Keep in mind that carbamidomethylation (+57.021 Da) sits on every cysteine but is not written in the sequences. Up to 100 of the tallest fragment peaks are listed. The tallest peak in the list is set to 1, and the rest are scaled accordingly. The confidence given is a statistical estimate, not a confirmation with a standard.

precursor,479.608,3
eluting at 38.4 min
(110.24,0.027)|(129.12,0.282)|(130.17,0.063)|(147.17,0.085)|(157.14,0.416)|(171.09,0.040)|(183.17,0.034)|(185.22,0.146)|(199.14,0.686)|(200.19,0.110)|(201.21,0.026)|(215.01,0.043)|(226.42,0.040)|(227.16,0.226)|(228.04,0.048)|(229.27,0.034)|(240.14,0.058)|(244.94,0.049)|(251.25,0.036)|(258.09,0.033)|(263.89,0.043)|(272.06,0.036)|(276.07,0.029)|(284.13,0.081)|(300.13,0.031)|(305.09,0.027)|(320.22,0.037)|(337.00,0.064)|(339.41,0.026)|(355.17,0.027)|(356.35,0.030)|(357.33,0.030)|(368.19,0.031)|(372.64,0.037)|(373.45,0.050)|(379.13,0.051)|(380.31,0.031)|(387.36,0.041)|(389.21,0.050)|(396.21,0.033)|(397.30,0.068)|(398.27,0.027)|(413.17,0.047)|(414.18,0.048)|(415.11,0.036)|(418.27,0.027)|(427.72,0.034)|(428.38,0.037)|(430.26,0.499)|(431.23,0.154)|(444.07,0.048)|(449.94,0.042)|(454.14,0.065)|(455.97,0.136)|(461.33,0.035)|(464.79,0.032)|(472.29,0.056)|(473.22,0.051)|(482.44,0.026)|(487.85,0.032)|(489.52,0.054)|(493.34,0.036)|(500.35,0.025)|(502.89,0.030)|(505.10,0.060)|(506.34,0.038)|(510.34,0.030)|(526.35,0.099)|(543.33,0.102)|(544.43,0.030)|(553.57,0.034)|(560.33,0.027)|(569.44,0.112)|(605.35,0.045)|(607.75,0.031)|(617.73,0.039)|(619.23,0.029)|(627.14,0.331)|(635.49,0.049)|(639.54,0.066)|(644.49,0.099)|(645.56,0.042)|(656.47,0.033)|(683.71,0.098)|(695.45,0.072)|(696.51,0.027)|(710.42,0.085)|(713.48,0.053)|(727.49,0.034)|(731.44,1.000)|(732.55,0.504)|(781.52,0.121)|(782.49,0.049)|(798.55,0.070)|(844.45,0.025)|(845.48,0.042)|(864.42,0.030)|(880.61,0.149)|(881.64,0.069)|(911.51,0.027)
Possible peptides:
- ALDEKVAALHLEK, 99%
Chemical formula: C64H109N17O20
Monoisotopic mass: 1435.8035 Da
Bond coverage: 10 of 12
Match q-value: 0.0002
Protein's organism: Methylorubrum extorquens
Measured neutral mass: 1435.802 Da
Order not fixed by the main ion series: E4-K5, L11-E12
Ions assigned:
129.12 y1-H2O
147.17 y1
157.14 a2
185.22 b2
300.13 b3
389.21 y3
526.35 y4
569.44 y10^2
627.14 y11^2
656.47 b6
683.71 y12^2
710.42 y6
727.49 b7
781.52 y7
782.49 y7 isotope
798.55 b8
880.61 y8
881.64 y8 isotope
911.51 b9

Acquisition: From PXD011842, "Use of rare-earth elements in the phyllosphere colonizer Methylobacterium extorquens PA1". Sample from Methylorubrum extorquens PA1. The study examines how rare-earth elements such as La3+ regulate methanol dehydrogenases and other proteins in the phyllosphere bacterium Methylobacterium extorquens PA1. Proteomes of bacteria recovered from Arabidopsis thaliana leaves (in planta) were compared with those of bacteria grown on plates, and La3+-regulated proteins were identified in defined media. Proteolytic enzyme: trypsin. Tandem mass spectra were obtained on Orbitrap Fusion by means of HCD fragmentation. Fragment m/z values are accurate only to about 0.5.